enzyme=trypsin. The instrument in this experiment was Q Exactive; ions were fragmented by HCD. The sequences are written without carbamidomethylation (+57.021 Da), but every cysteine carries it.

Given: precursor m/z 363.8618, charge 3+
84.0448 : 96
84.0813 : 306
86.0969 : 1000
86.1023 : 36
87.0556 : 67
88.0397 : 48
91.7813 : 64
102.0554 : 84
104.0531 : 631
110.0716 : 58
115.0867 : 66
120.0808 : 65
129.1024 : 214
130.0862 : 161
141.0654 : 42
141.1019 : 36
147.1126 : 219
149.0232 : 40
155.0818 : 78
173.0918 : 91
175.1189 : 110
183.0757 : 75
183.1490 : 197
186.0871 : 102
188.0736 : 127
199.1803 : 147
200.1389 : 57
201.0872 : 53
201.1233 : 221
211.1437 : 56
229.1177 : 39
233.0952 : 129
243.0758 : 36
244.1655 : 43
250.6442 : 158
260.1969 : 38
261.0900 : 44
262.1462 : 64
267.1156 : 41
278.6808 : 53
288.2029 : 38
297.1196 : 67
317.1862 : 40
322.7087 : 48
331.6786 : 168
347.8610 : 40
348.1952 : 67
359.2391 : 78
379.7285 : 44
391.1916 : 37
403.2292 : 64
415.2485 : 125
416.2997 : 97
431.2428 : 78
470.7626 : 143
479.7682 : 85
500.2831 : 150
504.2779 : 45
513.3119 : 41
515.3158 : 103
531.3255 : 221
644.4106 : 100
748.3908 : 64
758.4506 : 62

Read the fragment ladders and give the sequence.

The precursor is at m/z 363.8618, its charge is 3+, and its neutral mass is 1088.564 Da.

From the C-terminus, the y series, with water plus one proton (19.018) as its origin:
y1 147.1126: +128.0948 = K
y2 260.1969: +113.0843 = L/I
y3 416.2997: +156.1028 = R
y4 531.3255: +115.0258 = D
y5 644.4106: +113.0851 = L/I
y6 758.4506: +114.0400 = N
MH+ exceeds the last y ion by 331.12, corresponding to an unassigned stretch

That gives [331.12]NLDRLK; these steps do not settle the rest. I and L are not distinguished.

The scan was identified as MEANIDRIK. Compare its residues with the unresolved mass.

331.12: MEA, 331.120 by calculation
Peptide mass: 1088.565 Da (calculated).

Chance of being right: 0.99
Marked peaks: immonium L/I (86.0969), immonium M (104.0531), immonium K-NH3 (84.0813), internal ID-CO (201.1233), y4+ (531.3255), y1+ (147.1126), y1-H2O+ (129.1024), y1-NH3+ (130.0862), y8-H2O++ (470.7626), a2+ (233.0952), y7++ (415.2485), internal AN (186.0871), y5+ (644.4106), y3+ (416.2997), immonium E-H2O (84.0448), internal EA-CO (173.0918), y8++ (479.7682), immonium E (102.0554), internal EA-H2O (183.0757), immonium N (87.0556), y6+ (758.4506), y3-NH3++ (200.1389), internal EA (201.0872), immonium D (88.0397), y5++ (322.7087), b2+ (261.0900), y6++ (379.7285), y4-H2O+ (513.3119), internal ID (229.1177), y2+ (260.1969)